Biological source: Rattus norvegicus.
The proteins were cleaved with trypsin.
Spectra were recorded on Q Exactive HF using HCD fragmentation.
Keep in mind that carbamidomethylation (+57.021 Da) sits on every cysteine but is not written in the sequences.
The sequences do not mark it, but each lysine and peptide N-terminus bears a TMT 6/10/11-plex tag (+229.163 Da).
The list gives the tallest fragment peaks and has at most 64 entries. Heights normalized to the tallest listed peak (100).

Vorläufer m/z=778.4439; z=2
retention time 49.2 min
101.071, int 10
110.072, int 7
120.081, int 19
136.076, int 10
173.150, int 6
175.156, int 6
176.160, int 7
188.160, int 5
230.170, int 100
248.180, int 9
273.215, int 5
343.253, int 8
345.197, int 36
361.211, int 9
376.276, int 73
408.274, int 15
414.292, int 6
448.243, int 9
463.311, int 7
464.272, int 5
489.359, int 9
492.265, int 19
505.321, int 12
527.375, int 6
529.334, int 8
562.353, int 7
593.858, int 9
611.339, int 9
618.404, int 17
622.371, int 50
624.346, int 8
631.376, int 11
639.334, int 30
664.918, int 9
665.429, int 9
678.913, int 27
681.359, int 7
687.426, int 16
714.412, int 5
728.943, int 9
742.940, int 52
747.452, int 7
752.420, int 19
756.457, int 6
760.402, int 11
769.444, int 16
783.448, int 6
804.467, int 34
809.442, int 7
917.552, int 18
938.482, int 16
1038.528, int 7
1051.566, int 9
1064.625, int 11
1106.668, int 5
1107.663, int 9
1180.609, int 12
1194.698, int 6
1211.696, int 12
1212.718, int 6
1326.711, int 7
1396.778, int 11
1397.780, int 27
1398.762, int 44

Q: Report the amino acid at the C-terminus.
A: Lysine, symbol K.

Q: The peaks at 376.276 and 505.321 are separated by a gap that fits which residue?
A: The match is glutamate (E): gap 129.045, residue mass 129.043.

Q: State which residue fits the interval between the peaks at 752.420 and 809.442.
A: The separation is 57.022, consistent with glycine (G) at residue mass 57.021.

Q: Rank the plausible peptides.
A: DFFLGELEK
Estimated confidence: 99%

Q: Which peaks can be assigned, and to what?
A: immonium F 120.081, whole tag 230.170, b1+ 345.197, y1+ 376.276, a2+ 464.272, b2+ 492.265, y2+ 505.321, a3+ 611.339, y3+ 618.404, b3+ 639.334, y4+ 747.452, b4+ 752.420, precursor-H2O++ 769.444, y5+ 804.467, b5+ 809.442, y6+ 917.552, b6+ 938.482, b7+ 1051.566, y7+ 1064.625, b8+ 1180.609, y8+ 1211.696